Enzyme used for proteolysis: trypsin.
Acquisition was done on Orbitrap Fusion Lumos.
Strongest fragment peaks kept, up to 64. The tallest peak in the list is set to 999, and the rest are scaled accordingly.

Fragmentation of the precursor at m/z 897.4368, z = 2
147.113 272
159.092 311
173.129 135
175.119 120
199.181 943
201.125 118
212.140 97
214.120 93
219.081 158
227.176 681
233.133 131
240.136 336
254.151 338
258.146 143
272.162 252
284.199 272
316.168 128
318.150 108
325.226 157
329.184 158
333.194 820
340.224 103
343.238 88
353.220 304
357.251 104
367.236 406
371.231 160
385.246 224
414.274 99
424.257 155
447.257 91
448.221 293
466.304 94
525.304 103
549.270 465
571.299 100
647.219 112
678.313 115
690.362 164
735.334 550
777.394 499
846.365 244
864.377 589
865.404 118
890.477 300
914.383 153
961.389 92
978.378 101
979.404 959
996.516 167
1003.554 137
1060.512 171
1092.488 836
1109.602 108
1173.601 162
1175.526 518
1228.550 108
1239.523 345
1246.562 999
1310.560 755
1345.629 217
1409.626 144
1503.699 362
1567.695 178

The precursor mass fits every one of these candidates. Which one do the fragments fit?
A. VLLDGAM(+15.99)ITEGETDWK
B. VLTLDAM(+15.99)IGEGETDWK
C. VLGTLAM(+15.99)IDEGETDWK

C

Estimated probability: 99%
Peak annotations: 147.113 is y(1), 333.194 is y(2), 448.221 is y(3), 549.270 is y(4), 678.313 is y(5), 735.334 is y(6), 864.377 is y(7), 979.404 is y(8), 1092.488 is y(9), 1239.523 is y(10), 1310.560 is y(11), 371.231 is b(4), 316.168 is y(2)-17, 846.365 is y(7)-18, 961.389 is y(8)-18, 1175.526 is y(10)-64, 1246.562 is y(11)-64, 353.220 is b(4)-18, 466.304 is b(5)-18, 343.238 is a(4), 219.081 is int AM(+15.99), 254.151 is int LGT-18, 272.162 is int LGT, 385.246 is int LGTL, 159.092 is imm W